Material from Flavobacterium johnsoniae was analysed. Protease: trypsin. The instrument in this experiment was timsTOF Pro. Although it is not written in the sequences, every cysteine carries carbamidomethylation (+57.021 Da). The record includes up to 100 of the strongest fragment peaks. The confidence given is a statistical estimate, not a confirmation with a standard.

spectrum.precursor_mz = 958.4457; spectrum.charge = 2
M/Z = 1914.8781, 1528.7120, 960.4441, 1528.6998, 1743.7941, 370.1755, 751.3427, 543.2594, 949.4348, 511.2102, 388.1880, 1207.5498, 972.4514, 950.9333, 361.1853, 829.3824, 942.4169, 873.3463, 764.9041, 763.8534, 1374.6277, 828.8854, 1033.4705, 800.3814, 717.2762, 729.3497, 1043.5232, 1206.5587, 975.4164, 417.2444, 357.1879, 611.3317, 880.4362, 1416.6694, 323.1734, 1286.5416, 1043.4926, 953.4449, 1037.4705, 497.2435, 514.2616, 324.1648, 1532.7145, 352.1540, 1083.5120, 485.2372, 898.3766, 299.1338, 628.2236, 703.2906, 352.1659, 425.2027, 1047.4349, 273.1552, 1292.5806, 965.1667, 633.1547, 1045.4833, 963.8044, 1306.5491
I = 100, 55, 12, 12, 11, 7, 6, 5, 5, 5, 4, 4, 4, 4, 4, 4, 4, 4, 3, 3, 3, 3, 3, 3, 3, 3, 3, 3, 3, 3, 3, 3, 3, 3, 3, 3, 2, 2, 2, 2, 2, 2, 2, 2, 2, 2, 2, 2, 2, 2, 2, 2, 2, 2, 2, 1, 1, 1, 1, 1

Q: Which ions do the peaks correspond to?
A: 425.2027 is y3 +DYK | 1043.4926 is y8 | 1206.5587 is y9 +Y | 1374.6277 is y11 +PA | 1528.7120 is y13 +PG | 800.3814 is y14++ +A | 828.8854 is y15++ +G | 1743.7941 is y16 +S | 388.1880 is b5 | 485.2372 is b6 +P | 1292.5806 is b13 | 299.1338 is b4-H2O | 370.1755 is b5-H2O | 949.4348 is parent-H2O++ | 323.1734 is internal-APGP | 751.3427 is internal-PAYYQQ | 829.3824 is y15++ 13C

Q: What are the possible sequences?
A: {"TASGAPGPAYYQQQADYK": "confident, 99%"}

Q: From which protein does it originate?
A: Peptidase M1 membrane alanine aminopeptidase domain-containing protein (SAMN05444388_101130, A0A1M5FVS1), residues 49 to 66; the same sequence is also encoded elsewhere (other genes: 1).